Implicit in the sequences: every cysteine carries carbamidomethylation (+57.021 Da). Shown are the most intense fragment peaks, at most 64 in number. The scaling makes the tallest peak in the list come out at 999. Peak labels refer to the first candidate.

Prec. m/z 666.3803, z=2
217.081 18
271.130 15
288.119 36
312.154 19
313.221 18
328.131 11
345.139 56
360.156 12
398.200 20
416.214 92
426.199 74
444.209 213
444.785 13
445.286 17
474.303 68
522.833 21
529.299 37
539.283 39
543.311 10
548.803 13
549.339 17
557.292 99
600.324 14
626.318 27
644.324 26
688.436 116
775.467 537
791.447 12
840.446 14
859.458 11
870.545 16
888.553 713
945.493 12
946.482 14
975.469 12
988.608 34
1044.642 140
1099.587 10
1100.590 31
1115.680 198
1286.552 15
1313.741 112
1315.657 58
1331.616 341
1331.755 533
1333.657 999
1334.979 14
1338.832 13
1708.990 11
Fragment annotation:
474.303: y4
688.436: y5 +K[+86.0368]
775.467: y6 +S
888.553: y7 +I
444.785: y7++
1044.642: y9 +GV
1115.680: y10 +A
217.081: b2 +SE
288.119: b3 +A
345.139: b4 +G
444.209: b5 +V
557.292: b6 +I
644.324: b7 +S
945.493: b9 +K[+86.0368]S
870.545: y7-H2O
549.339: y10-H2O++
426.199: b5-H2O
539.283: b6-H2O
626.318: b7-H2O
840.446: b8-H2O
416.214: a5
529.299: a6
1331.755: precursor
Proposed peptide: SEAGVISK[+86.0368]SLVR, high
Mass error: +0.3 ppm | Share of listed intensity explained: 62% | Cleavages seen: 8 of 11 | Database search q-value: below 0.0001 | Protein match: AP-3 complex subunit beta-1 (Ap3b1, Q9Z1T1) | Position in protein: 331-342 | Order not fixed by the main ion series: S1-E2, L10-R12

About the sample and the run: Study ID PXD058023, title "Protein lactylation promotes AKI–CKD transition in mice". This sample is of Mus musculus origin. Sample conditions: material: kidney. The digesting enzyme was trypsin. The instrument was timsTOF Pro. Note that fragments of known charge are reported as if singly charged.